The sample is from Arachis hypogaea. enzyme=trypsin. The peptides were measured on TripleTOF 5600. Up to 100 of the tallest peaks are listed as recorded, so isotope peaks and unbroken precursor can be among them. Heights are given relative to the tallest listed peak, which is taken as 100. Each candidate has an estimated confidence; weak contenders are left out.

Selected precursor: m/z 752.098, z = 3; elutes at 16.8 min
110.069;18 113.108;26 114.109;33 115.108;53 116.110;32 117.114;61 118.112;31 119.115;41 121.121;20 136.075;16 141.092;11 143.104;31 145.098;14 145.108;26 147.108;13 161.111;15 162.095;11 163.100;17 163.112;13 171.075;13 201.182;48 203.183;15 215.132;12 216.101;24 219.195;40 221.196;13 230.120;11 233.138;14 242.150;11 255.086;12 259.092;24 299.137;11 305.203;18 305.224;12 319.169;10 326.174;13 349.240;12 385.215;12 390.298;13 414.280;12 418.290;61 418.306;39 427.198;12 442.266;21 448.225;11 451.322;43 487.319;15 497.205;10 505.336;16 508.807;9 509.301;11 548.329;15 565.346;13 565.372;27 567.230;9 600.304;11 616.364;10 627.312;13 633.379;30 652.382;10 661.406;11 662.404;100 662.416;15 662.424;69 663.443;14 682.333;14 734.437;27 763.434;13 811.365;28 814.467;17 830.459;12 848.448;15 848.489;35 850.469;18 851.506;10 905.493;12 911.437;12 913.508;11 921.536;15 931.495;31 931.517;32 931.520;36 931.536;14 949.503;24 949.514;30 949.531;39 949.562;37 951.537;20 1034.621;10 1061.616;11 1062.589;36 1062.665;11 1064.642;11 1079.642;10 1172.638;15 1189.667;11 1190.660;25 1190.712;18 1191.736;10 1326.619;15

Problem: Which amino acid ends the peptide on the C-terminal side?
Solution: K (lysine).

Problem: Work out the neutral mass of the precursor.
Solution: Evaluating 3 × (m/z − 1.00728) gives 2253.272 Da.

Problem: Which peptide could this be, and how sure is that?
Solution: (itraq8)-ISQTNTLQLTSTPNK(itraq8), probability 0.99

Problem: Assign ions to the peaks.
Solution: [(113.108, "tag reporter"), (114.109, "tag reporter"), (115.108, "tag reporter"), (116.110, "tag reporter"), (117.114, "tag reporter"), (118.112, "tag reporter"), (119.115, "tag reporter"), (121.121, "tag reporter"), (390.298, "a1"), (418.290, "b1"), (451.322, "y1"), (487.319, "b2-H2O"), (505.336, "b2"), (548.329, "y2-NH3"), (565.372, "y2"), (616.364, "b3-NH3"), (633.379, "b3"), (662.416, "y3"), (734.437, "b4"), (830.459, "b5-H2O"), (848.489, "b5"), (921.536, "a6"), (931.517, "b6-H2O"), (949.531, "b6"), (951.537, "y6"), (1034.621, "a7"), (1062.589, "b7"), (1064.642, "y7"), (1172.638, "b8-H2O"), (1190.660, "b8")]

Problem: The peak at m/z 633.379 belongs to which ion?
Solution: That's b3 at m/z 633.379, in other words the first 3 residues (ISQ), charge 1+.

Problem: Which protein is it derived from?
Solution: Alpha-methyl-mannoside-specific lectin (Ahy_B09g098980, A0A444XTG3), residues 52 to 66.

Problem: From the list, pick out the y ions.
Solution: y1, y2, y3, y6 and y7.